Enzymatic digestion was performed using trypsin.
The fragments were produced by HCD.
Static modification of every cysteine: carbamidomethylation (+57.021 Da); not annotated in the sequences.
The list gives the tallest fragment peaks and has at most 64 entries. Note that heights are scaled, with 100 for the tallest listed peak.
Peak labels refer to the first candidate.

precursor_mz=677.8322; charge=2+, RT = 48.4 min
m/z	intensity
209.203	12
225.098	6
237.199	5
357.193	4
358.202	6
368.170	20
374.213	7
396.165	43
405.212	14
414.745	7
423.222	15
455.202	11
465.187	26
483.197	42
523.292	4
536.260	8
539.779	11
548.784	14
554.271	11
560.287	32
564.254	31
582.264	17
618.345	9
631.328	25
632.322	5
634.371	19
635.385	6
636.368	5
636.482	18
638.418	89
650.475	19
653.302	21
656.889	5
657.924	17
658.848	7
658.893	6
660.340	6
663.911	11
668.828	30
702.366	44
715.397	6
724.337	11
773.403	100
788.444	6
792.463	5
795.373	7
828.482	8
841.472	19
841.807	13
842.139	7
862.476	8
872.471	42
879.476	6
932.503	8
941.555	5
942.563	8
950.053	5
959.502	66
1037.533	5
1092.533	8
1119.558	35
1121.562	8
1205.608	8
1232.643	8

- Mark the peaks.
  225.098 int. HS
368.170 a3
374.213 y3
396.165 b3
455.202 a4
465.187 b4-H2O
483.197 b4
539.779 y10-H2O²⁺
548.784 y10²⁺
554.271 a5
560.287 y4
564.254 b5-H2O
582.264 b5
631.328 y5
653.302 b6
668.828 p-H2O²⁺
702.366 y6
724.337 b7
773.403 y7
795.373 b8
872.471 y8
959.502 y9

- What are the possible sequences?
  [Gln->pyro-Glu]-QFHSVAAAWQAR [99%]

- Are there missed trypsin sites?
  No, none.